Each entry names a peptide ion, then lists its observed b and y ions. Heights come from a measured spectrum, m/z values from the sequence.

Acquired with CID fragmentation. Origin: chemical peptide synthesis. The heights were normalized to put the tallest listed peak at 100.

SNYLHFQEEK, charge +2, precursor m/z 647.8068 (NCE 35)
    817.384	100.0 [y6]
    680.325	46.8 [y5]
    930.468	44.5 [y7]
    1019.458	37.0 [b8]
    547.269	36.5 [y8^2+]
    365.146	33.6 [b3]
    615.289	24.3 [b5]
    1148.501	18.1 [b9]
    1093.531	15.8 [y8]
    762.357	14.7 [b6]
    276.155	12.8 [y2]
    533.257	12.4 [y4]
    202.082	12.1 [b2]
    890.416	11.1 [b7]
    409.196	11.1 [y6^2+]
    604.291	9.9 [y9^2+]
    478.230	5.6 [b4]
    405.198	4.8 [y3]
    465.738	4.0 [y7^2+]
    574.754	1.9 [b9^2+]
    510.233	0.7 [b8^2+]
    381.682	0.2 [b6^2+]
    308.148	0.1 [b5^2+]
    1207.574	0.1 [y9]

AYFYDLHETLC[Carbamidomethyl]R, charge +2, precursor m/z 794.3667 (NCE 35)
    677.316	100.0 [y10^2+]
    815.383	78.1 [y6]
    678.324	66.7 [y5]
    1043.494	45.1 [y8]
    928.467	43.8 [y7]
    549.281	36.7 [y4]
    603.782	32.7 [y9^2+]
    1206.557	26.0 [y9]
    910.409	23.1 [b7]
    1039.452	21.4 [b8]
    660.266	15.6 [b5]
    382.176	12.5 [b3]
    1353.626	11.5 [y10]
    773.350	10.5 [b6]
    448.234	8.4 [y3]
    758.848	8.1 [y11^2+]
    464.737	7.5 [y7^2+]
    335.150	6.9 [y2]
    1140.500	6.5 [b9]
    522.251	6.4 [y8^2+]
    1413.614	5.1 [b11]
    408.195	4.6 [y6^2+]
    1253.584	3.8 [b10]
    235.108	2.7 [b2]
    545.239	1.9 [b4]
    455.708	1.2 [b7^2+]
    627.295	0.5 [b10^2+]
    520.230	0.3 [b8^2+]
    570.753	0.2 [b9^2+]
    1516.689	0.1 [y11]

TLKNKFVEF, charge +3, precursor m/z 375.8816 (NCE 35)
    480.779	100.0 [b8^2+]
    166.086	23.2 [y1]
    416.258	11.1 [b7^2+]
    456.253	7.7 [y7^2+]
    215.139	6.4 [b2]
    366.724	3.3 [b6^2+]
    295.129	1.6 [y2]
    512.795	1.4 [y8^2+]
    585.372	1.0 [b5]
    394.197	0.8 [y3]
    229.142	0.5 [b4^2+]
    293.190	0.5 [b5^2+]
    343.234	0.5 [b3]
    541.266	0.2 [y4]
    732.440	0.1 [b6]
    335.184	0.1 [y5^2+]
    783.404	0.1 [y6]
    669.361	0.1 [y5]
    172.121	0.1 [b3^2+]
    392.205	0.1 [y6^2+]
    831.509	0.1 [b7]

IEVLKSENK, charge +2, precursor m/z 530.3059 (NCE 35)
    817.478	100.0 [y7]
    409.243	71.3 [y7^2+]
    718.409	64.0 [y6]
    243.134	63.4 [b2]
    799.456	49.7 [b7]
    605.325	49.4 [y5]
    477.230	46.3 [y4]
    473.764	38.4 [y8^2+]
    342.202	38.3 [b3]
    261.156	31.7 [y2]
    455.286	11.2 [b4]
    913.499	10.7 [b8]
    946.520	9.4 [y8]
    670.413	4.2 [b6]
    583.381	3.5 [b5]
    390.198	2.7 [y3]
    359.708	1.8 [y6^2+]
    303.166	1.8 [y5^2+]
    457.253	0.6 [b8^2+]
    239.119	0.1 [y4^2+]
    292.194	0.1 [b5^2+]

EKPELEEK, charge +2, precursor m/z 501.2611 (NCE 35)
    484.240	100.0 [b4]
    744.377	82.5 [y6]
    436.740	25.6 [y7^2+]
    276.155	15.1 [y2]
    355.198	14.4 [b3]
    726.367	13.9 [b6]
    405.198	13.5 [y3]
    855.409	12.8 [b7]
    258.145	8.9 [b2]
    518.282	8.3 [y4]
    597.324	6.7 [b5]
    147.113	5.5 [y1]
    872.472	5.2 [y7]
    299.166	2.3 [b5^2+]
    647.325	2.0 [y5]
    363.687	1.3 [b6^2+]
    324.166	0.5 [y5^2+]

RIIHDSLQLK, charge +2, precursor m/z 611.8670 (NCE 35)
    482.272	100.0 [b8^2+]
    588.372	73.5 [y5]
    635.362	67.4 [b5]
    963.537	37.1 [b8]
    538.814	32.6 [b9^2+]
    835.478	27.3 [b7]
    1076.621	26.2 [b9]
    418.243	23.4 [b7^2+]
    1066.625	12.7 [y9]
    520.335	12.2 [b4]
    533.816	12.0 [y9^2+]
    722.394	10.3 [b6]
    260.197	10.2 [y2]
    361.701	9.4 [b6^2+]
    703.398	9.2 [y6]
    383.277	8.6 [b3]
    388.255	7.9 [y3]
    352.203	6.2 [y6^2+]
    501.340	5.5 [y4]
    840.457	5.1 [y7]
    318.185	4.1 [b5^2+]
    953.541	3.5 [y8]
    270.192	3.3 [b2]
    477.274	2.5 [y8^2+]

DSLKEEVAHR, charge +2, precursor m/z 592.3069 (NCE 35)
    534.793	100.0 [y9^2+]
    740.369	46.5 [y6]
    611.326	18.8 [y5]
    434.735	16.0 [y7^2+]
    482.283	13.6 [y4]
    491.277	11.9 [y8^2+]
    868.464	11.5 [y7]
    383.215	9.9 [y3]
    1009.495	7.6 [b9]
    573.288	6.2 [b5]
    175.119	5.8 [y1]
    312.178	4.8 [y2]
    702.330	4.4 [b6]
    801.399	3.7 [b7]
    444.245	2.7 [b4]
    872.436	2.2 [b8]
    505.251	1.6 [b9^2+]
    981.548	1.3 [y8]
    316.150	0.6 [b3]
    401.203	0.4 [b7^2+]
    203.066	0.4 [b2]
    436.722	0.3 [b8^2+]
    287.148	0.2 [b5^2+]
    306.167	0.1 [y5^2+]

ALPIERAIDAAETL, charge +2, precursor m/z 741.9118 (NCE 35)
    649.851	100.0 [y12^2+]
    676.364	87.9 [b13^2+]
    1121.631	57.5 [b11]
    864.530	55.8 [b8]
    625.841	49.8 [b12^2+]
    619.293	46.8 [y6]
    1050.594	37.1 [b10]
    1250.674	36.6 [b12]
    979.557	21.5 [b9]
    561.319	13.4 [b11^2+]
    362.192	12.0 [y3]
    504.266	11.4 [y5]
    233.150	10.8 [y2]
    433.229	10.3 [y4]
    706.393	9.8 [y13^2+]
    601.325	8.4 [y11^2+]
    680.409	8.3 [b6]
    751.446	4.0 [b7]
    1298.695	4.0 [y12]
    395.265	3.6 [b4]
    524.308	3.6 [b5]
    1088.558	3.5 [y10]
    959.516	3.3 [y9]
    803.415	3.1 [y8]
    480.261	2.6 [y9^2+]
    1201.642	1.6 [y11]
    282.181	1.5 [b3]
    490.282	1.1 [b9^2+]
    376.227	0.6 [b7^2+]
    1351.722	0.4 [b13]
    432.769	0.4 [b8^2+]

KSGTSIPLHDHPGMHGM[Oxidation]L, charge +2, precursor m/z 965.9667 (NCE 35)
    1357.614	100.0 [y12]
    1036.542	79.2 [b10]
    758.332	75.9 [y7]
    1173.601	73.6 [b11]
    895.391	51.6 [y8]
    574.242	46.6 [y10^2+]
    574.320	46.6 [b6]
    798.391	40.4 [b15^2+]
    901.919	35.0 [y17^2+]
    900.419	30.6 [b17^2+]
    858.403	23.9 [y16^2+]
    921.515	19.0 [b9]
    784.456	18.5 [b8]
    826.902	17.6 [b16^2+]
    661.280	16.4 [y6]
    1147.477	16.1 [y10]
    1010.418	13.2 [y9]
    1458.716	11.3 [b14]
    679.311	9.1 [y12^2+]
    473.218	8.3 [y4]
    1327.675	4.1 [b13]
    604.258	3.8 [y5]
    1260.561	3.0 [y11]
    779.369	2.8 [y14^2+]
    1470.698	2.7 [y13]
    1557.730	2.5 [y14]
    1270.654	2.2 [b12]
    671.372	1.6 [b7]
    461.235	1.6 [b5]
    461.261	1.6 [b9^2+]
    729.862	1.6 [b14^2+]
    374.203	1.4 [b4]
    1595.775	0.9 [b15]
    664.341	0.6 [b13^2+]
    1715.799	0.5 [y16]
    1652.796	0.5 [b16]
    279.137	0.4 [y2]
    336.159	0.4 [y3]
    1658.778	0.2 [y15]
    1802.831	0.2 [y17]
    273.156	0.1 [b3]
    587.304	0.1 [b11^2+]